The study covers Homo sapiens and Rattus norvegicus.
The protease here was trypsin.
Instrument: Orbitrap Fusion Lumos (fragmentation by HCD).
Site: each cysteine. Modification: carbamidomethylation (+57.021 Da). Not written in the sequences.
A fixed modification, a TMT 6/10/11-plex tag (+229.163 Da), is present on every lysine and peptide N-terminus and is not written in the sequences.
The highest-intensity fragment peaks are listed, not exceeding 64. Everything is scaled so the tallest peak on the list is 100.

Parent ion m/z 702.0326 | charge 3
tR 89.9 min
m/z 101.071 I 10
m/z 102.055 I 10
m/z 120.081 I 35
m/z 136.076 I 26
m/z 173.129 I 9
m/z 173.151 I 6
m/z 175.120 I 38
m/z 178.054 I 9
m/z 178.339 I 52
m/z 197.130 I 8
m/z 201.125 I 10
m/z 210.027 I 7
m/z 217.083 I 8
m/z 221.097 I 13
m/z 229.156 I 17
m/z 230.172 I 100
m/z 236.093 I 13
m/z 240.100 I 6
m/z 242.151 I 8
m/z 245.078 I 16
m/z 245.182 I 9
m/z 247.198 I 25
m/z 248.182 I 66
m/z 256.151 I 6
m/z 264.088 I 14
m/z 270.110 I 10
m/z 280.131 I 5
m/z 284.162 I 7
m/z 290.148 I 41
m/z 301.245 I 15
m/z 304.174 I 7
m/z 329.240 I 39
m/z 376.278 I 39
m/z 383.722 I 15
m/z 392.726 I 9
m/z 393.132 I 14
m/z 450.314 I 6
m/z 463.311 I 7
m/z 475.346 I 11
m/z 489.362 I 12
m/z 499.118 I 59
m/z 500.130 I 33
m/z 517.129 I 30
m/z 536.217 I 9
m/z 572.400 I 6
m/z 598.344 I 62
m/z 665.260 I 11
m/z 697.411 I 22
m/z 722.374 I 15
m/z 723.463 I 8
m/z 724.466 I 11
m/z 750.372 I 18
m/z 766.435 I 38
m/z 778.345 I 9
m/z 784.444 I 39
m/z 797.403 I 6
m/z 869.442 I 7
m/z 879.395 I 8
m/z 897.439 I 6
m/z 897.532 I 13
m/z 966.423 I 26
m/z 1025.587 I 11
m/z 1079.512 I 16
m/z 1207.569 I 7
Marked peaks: 175.120 = y1, 290.148 = y2, 536.217 = y4, 665.260 = y5, 778.345 = y6, 879.395 = y7, 966.423 = y8, 1079.512 = y9, 1207.569 = y10, 329.240 = b1, 598.344 = b4, 697.411 = b5, 784.444 = b6, 897.532 = b7, 1025.587 = b8, 766.435 = b6-H2O, 301.245 = a1, 270.110 = PGD internal, 101.071 = imm Q, 102.055 = imm E, 230.172 = whole tag
Top candidate: VPGDVSLQLSTLEMDDR, probability 99%
Chemical formula: C86[13C]4H151N22[15N]O32S
Monoisotopic mass: 2103.0721 Da
Error: +1.8 ppm
Matched intensity: 43%
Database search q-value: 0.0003
Source protein: V-set and immunoglobulin domain-containing protein 4 (VSIG4, Q9Y279)
Residues: 92-108
Organism: Homo sapiens
Observed mass: 2103.076 Da